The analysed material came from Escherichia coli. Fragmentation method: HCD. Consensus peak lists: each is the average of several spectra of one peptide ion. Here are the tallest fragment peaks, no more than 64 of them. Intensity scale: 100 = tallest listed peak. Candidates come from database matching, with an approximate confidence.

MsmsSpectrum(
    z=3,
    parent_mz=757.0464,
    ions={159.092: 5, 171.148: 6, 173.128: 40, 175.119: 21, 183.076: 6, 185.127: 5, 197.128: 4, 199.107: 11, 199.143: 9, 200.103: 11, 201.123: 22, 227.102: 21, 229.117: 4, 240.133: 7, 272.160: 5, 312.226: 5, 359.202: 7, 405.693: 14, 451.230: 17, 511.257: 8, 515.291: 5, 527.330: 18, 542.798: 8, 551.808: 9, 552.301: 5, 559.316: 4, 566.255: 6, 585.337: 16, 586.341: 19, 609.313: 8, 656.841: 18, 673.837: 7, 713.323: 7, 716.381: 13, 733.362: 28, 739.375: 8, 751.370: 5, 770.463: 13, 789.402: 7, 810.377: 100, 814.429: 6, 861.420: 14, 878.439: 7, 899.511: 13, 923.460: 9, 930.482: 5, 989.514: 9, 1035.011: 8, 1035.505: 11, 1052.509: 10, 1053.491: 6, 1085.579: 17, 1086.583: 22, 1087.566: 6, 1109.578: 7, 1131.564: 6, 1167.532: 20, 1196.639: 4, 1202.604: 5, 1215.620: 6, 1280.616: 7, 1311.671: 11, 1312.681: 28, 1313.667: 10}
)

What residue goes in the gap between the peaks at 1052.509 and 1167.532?
Measured gap 115.023 versus residue mass 115.027: a match to aspartate (D).

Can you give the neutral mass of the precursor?
Computed: 2268.117 Da. Method: (m/z − 1.00728) × 3.

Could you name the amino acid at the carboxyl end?
R (arginine).

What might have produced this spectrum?
SLASRW(+31.99)QKIDEIPFDFER
Confidence in the match: 0.99
Competing matches: n/a

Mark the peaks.
175.119 -> y(1) | 451.230 -> y(3) | 566.255 -> y(4) | 713.323 -> y(5) | 810.377 -> y(6) | 405.693 -> y(6)^2 | 923.460 -> y(7) | 1052.509 -> y(8) | 1167.532 -> y(9) | 1280.616 -> y(10) | 1035.011 -> y(16)^2 | 201.123 -> b(2) | 272.160 -> b(3) | 515.291 -> b(5) | 733.362 -> b(6) | 861.420 -> b(7) | 989.514 -> b(8) | 551.808 -> b(9)^2 | 609.313 -> b(10)^2 | 673.837 -> b(11)^2 | 1085.579 -> b(9)-NH3 | 542.798 -> b(9)-H2O^2 | 173.128 -> a(2) | 751.370 -> parent-NH3^3 | 185.127 -> int(LA) | 229.117 -> int(ID) | 159.092 -> imm W | 552.301 -> b(9)^2 isotope | 1035.505 -> y(16)^2 isotope | 1086.583 -> b(9)-NH3 isotope